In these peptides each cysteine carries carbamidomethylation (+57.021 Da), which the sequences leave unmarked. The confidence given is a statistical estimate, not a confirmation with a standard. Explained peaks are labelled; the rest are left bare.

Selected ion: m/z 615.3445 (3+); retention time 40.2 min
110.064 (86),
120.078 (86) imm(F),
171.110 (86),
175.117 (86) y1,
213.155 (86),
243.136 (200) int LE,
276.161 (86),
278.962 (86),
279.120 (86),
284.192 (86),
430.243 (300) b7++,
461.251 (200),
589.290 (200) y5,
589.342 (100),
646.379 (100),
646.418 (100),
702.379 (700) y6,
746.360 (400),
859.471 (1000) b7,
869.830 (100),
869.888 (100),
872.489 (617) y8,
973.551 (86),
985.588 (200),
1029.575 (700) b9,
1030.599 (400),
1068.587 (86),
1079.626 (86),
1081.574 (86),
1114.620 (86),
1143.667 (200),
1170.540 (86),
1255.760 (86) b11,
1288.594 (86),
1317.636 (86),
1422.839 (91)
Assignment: RLEAEFLLGLIEGEVR [0.90]
Modified residues: none
Chemical formula: C83H138N22O25
Calculated mass: 1843.0203 Da
Mass error: -4.7 ppm
Intensity explained: 55%
Measured neutral mass: 1843.012 Da

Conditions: Sample details: organism: Schwanniomyces etchellsii; strain: CECT 11406; material: yeast cells. Protease used: trypsin. Spectra from TripleTOF 6600+.